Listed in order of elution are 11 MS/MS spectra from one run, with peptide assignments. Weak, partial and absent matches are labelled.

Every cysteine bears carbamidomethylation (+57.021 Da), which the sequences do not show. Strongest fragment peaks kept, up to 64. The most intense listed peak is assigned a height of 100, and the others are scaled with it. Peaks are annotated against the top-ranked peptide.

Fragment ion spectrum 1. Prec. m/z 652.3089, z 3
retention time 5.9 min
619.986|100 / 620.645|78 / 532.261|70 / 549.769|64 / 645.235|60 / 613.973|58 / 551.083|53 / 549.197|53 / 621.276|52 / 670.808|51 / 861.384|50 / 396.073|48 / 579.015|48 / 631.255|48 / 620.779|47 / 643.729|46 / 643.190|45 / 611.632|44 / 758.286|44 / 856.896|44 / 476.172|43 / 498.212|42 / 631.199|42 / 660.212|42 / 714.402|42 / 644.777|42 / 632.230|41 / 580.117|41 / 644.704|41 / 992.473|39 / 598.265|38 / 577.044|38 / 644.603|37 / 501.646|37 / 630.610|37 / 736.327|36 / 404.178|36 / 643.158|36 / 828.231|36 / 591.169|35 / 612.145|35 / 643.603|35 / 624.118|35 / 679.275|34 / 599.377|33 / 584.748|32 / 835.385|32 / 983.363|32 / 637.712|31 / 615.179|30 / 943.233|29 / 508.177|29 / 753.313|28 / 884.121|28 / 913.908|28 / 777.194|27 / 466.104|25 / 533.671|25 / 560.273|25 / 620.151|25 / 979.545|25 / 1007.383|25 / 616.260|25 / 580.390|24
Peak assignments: none
Assignment: no confident match

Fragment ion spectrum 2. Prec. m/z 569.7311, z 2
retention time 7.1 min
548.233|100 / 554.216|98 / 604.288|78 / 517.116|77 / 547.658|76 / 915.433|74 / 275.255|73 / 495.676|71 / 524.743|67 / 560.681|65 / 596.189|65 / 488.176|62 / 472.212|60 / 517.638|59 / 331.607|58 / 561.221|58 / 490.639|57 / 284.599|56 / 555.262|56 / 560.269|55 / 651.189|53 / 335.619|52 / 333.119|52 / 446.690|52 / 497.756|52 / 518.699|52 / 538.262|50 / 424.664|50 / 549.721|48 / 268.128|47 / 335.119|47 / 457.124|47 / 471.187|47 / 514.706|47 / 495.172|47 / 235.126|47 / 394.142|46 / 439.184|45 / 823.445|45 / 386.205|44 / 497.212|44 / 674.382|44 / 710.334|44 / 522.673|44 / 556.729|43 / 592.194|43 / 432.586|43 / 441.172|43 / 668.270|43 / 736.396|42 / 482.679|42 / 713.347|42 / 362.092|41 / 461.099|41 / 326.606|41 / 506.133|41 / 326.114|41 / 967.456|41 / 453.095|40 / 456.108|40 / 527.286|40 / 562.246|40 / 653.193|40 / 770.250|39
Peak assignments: none
Assignment: not identified

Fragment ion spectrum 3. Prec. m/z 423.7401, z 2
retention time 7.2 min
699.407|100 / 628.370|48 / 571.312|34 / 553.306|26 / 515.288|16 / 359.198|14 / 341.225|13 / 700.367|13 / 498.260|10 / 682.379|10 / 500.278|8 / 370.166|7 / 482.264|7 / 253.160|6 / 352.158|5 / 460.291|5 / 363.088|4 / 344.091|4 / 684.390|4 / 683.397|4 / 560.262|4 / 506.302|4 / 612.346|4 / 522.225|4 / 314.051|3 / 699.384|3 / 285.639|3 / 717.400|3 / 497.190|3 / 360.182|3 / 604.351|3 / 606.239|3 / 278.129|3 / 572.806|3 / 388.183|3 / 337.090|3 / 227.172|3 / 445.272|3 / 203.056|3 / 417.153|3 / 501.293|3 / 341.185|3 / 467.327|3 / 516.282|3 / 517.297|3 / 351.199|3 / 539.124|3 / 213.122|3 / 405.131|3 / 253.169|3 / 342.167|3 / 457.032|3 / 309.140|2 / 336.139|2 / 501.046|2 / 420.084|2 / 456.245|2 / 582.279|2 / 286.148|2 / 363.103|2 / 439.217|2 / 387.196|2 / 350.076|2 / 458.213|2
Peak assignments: {"341.23": "internal-AIR", "482.26": "internal-IRPD", "498.26": "y4-NH3", "515.29": "y4", "628.37": "y5", "682.38": "y6-NH3", "699.41": "y6", "700.37": "b6"}
Assignment: FAIRPDK
Conf.: 0.90
Modifications: none

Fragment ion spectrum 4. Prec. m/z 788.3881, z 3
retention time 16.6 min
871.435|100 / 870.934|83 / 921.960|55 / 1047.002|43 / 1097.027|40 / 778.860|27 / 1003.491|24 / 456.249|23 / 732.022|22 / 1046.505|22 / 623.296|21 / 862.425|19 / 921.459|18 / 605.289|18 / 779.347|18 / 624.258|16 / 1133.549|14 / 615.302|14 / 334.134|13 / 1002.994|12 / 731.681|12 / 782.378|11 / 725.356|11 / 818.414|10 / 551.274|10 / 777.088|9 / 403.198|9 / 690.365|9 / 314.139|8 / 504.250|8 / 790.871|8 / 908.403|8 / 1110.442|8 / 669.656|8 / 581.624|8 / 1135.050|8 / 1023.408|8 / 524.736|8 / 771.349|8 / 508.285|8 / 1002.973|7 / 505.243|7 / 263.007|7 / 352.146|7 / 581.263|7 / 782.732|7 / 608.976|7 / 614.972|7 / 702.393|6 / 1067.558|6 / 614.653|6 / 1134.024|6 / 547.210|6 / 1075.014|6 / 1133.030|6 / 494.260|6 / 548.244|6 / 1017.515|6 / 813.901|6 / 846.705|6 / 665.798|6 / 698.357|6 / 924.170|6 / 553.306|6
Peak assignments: none
Assignment: unidentified

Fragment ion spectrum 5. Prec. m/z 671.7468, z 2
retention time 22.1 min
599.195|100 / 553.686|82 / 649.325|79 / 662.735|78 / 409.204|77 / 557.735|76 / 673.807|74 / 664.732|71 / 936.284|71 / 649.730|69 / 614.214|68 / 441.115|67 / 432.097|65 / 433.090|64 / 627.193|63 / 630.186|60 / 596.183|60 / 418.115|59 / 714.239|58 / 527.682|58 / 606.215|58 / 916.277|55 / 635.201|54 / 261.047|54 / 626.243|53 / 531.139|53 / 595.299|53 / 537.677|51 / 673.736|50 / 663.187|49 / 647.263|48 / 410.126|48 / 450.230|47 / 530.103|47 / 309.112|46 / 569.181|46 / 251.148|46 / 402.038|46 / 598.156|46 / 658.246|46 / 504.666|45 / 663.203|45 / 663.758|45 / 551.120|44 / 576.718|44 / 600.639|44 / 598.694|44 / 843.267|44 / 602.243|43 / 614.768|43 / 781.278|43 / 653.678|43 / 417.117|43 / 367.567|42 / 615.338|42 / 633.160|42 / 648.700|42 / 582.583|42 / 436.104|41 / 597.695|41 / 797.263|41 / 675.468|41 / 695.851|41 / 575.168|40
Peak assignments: none
Assignment: unidentified

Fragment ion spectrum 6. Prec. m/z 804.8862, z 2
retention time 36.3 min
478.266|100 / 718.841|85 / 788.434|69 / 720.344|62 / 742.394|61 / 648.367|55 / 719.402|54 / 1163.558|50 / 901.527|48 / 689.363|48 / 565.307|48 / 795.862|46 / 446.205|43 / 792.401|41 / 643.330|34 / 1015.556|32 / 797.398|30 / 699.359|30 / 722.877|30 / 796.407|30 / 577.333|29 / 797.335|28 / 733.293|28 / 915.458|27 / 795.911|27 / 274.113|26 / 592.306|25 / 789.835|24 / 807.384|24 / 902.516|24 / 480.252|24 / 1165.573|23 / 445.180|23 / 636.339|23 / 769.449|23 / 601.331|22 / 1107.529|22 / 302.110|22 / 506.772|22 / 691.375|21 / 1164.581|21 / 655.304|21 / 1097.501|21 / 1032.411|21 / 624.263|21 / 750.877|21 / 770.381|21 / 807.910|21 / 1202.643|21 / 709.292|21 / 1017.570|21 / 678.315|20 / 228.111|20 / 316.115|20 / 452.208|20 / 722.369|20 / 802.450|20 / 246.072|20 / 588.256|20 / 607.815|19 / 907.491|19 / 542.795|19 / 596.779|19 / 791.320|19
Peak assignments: none
Assignment: no confident match

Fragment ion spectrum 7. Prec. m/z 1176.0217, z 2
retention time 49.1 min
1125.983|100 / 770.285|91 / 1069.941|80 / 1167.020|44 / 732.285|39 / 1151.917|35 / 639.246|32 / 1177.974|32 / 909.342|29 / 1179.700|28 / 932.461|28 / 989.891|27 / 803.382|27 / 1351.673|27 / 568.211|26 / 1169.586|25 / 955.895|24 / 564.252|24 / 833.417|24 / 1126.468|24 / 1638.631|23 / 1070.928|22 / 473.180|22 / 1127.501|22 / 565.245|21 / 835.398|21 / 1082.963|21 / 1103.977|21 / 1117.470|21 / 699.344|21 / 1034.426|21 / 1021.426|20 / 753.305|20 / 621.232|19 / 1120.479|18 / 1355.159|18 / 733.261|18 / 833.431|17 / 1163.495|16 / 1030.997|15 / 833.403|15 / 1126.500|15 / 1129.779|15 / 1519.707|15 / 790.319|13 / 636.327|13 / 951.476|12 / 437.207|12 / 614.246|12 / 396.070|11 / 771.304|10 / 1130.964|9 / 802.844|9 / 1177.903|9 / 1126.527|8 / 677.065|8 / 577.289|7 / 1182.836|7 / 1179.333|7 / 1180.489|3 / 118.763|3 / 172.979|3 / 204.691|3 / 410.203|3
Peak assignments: none
Assignment: no reliable match

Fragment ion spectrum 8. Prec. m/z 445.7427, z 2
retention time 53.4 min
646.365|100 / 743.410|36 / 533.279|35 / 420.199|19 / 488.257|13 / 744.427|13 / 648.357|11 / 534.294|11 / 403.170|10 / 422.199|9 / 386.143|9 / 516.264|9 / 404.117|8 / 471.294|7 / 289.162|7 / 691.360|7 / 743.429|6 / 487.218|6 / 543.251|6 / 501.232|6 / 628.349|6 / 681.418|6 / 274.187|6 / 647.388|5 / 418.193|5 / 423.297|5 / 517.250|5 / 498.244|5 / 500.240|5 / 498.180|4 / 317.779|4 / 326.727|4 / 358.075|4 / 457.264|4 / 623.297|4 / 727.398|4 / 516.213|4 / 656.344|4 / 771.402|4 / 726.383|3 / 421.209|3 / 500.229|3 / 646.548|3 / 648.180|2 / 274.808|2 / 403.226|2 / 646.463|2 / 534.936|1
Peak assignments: {"289.16": "y2", "403.17": "y3-NH3", "420.20": "y3", "471.29": "b4", "516.26": "y4-NH3", "533.28": "y4", "646.37": "y5"}
Assignment: MILLMNR
Conf.: 0.55
Other contenders: something else - 0.45

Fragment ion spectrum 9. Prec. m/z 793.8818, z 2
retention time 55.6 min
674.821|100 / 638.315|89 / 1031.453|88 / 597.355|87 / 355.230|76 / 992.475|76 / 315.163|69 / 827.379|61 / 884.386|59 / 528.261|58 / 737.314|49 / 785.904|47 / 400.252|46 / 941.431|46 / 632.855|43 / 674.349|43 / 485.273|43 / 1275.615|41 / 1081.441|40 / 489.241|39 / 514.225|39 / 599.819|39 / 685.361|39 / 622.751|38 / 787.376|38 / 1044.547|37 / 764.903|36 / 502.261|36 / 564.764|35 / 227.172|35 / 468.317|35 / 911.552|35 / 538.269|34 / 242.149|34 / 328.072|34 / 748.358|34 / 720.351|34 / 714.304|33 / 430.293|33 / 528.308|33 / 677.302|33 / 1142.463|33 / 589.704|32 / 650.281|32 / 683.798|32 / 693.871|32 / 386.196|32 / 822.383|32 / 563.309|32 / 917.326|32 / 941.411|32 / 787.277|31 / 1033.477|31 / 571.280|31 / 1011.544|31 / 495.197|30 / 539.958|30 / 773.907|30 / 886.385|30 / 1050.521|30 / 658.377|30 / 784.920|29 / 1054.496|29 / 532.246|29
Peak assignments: {"315.16": "b3", "650.28": "y5", "685.36": "b6-H2O", "737.31": "y6", "884.39": "y7", "1031.45": "y8"}
Assignment: SQVLQFFSSDICR
Conf.: 0.85
Other contenders: something else - 0.15
Modifications: only the fixed ones

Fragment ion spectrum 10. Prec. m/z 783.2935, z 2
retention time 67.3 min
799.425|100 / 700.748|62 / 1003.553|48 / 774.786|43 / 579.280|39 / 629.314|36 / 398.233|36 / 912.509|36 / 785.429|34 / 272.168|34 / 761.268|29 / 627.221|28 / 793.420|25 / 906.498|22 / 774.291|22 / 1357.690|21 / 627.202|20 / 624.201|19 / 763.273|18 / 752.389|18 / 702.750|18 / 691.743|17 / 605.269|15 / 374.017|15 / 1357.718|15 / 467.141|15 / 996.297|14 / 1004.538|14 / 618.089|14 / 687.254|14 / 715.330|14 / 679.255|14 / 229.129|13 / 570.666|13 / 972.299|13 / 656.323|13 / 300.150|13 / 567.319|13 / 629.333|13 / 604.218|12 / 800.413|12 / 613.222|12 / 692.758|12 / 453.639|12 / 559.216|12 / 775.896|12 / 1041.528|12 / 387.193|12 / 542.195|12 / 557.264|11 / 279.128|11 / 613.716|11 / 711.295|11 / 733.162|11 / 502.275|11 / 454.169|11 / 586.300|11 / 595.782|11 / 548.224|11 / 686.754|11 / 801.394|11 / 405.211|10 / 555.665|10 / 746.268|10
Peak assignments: {"272.17": "y2", "387.19": "y3", "559.22": "y11-NH3++", "605.27": "y5", "774.29": "precursor-H2O++", "774.79": "precursor-NH3++"}
Assignment: DGGDSTCGGPGMSDPR
Conf.: 0.30
Other contenders: something else - 0.70

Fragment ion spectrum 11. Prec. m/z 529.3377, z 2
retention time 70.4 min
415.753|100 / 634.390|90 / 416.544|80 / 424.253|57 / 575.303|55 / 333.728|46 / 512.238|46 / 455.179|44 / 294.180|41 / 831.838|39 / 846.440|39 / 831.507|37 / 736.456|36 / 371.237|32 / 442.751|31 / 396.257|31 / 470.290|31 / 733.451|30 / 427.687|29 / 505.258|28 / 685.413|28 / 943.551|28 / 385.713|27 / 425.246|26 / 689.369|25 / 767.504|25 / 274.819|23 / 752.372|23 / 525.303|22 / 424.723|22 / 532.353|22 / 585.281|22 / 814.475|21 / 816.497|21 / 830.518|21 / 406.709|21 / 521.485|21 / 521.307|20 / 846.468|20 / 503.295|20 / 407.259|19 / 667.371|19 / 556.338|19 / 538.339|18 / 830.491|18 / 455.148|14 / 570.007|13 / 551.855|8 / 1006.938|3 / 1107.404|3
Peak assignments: {"407.26": "b4-NH3", "415.75": "y7++", "503.30": "y4-H2O", "521.31": "y4", "634.39": "y5", "733.45": "y6", "830.52": "y7"}
Assignment: VKPVIFVQK
Conf.: 0.60
Other contenders: something else - 0.40

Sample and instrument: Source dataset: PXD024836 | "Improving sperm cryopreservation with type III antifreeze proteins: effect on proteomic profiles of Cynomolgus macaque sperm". The study asks how antifreeze protein III (AFP III) protects cynomolgus macaque sperm during cryopreservation. Sperm proteomes of three groups were compared: fresh sperm, sperm frozen-thawed without AFP III, and sperm frozen-thawed with 0.1 µg/ml AFP III. Sample conditions: organism: Macaca fascicularis; material: sperm. The peptides result from digestion with trypsin. The measurements were made on timsTOF Pro.